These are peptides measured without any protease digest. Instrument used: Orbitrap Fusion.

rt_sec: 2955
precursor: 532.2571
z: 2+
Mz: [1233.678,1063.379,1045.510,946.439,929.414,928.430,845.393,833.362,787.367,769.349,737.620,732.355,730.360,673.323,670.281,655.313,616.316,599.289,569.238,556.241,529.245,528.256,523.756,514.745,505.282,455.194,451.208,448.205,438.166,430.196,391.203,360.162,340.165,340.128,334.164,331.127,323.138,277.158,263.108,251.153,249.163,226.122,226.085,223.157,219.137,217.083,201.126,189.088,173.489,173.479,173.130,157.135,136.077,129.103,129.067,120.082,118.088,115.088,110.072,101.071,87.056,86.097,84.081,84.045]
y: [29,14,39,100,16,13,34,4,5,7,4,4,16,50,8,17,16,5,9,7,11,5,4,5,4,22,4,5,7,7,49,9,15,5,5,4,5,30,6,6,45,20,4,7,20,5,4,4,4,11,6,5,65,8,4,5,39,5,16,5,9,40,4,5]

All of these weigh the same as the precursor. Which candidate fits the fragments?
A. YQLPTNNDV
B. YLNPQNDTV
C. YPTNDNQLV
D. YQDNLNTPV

YLNPQNDTV, candidate B. Matched ions (b and y): 2 for A, 12 for B, 2 for C and 2 for D.

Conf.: 0.99
Explained peaks:
ion	m/z
y1	118.088
y2	219.137
y3	334.164
y4	448.205
y6	673.323
y7	787.367
b2	277.158
b3	391.203
b5	616.316
b6	730.360
b7	845.393
b8	946.439
y2-H2O	201.126
y4-H2O	430.196
y6-H2O	655.313
y7-H2O	769.349
b5-NH3	599.289
b8-H2O	928.430
b8-NH3	929.414
a2	249.163
int(DT-CO)	189.088
int(DT)	217.083
int(PQ)	226.122
int(NDT)	331.127
int(NPQ)	340.165
int(PQND)	455.194
int(PQNDT)	556.241
imm Q-NH3	84.045
imm L/I	86.097
imm N	87.056
imm Q	101.071
imm Y	136.077